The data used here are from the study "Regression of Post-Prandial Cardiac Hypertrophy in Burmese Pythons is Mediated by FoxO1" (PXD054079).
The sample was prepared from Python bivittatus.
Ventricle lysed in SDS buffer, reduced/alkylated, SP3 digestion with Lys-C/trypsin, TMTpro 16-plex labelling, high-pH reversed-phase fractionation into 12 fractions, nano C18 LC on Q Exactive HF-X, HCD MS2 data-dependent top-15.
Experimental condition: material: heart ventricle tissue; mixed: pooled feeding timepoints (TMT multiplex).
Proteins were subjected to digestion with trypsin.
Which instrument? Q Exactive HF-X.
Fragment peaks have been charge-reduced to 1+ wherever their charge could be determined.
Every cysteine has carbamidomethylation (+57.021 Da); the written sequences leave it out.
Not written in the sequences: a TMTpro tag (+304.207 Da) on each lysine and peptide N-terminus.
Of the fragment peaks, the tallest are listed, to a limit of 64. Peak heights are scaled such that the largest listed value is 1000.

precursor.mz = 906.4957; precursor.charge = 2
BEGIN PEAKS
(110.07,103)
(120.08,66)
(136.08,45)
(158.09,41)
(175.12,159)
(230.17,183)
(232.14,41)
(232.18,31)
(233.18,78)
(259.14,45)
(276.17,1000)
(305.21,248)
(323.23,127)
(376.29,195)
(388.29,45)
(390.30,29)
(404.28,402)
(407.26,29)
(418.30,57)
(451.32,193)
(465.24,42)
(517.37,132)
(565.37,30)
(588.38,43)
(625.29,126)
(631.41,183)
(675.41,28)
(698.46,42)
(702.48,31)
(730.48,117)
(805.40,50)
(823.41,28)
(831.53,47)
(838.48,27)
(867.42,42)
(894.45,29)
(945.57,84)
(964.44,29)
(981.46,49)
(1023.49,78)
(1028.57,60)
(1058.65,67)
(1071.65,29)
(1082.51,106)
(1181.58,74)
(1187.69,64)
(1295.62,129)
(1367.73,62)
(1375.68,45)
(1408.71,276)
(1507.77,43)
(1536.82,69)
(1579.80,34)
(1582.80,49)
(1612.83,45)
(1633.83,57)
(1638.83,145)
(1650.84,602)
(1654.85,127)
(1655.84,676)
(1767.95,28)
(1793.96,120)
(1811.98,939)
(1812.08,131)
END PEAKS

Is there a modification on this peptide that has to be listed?
No, nothing to report.

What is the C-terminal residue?
That is arginine (R).

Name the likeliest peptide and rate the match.
1. VLNVTNLEFSDTR (confidence 99%)

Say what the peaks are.
imm(F) 120.08, y1-NH3 158.09, y1 175.12, y2-NH3 259.14, y2 276.17, whole tag 305.21, a1 376.29, b1 404.28, b2 517.37, y5 625.29, b3 631.41, a4 702.48, b4 730.48, b5 831.53, y7 867.42, b6 945.57, y8-NH3 964.44, y8 981.46, b7 1058.65, y9 1082.51, y10 1181.58, b8 1187.69, y11 1295.62, y12 1408.71, b11 1536.82, p 1811.98

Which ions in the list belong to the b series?
b1, b2, b3, b4, b5, b6, b7, b8 and b11.

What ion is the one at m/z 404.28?
The peak at m/z 404.28 comes from b1, that is, the first residue (V), charge 1+.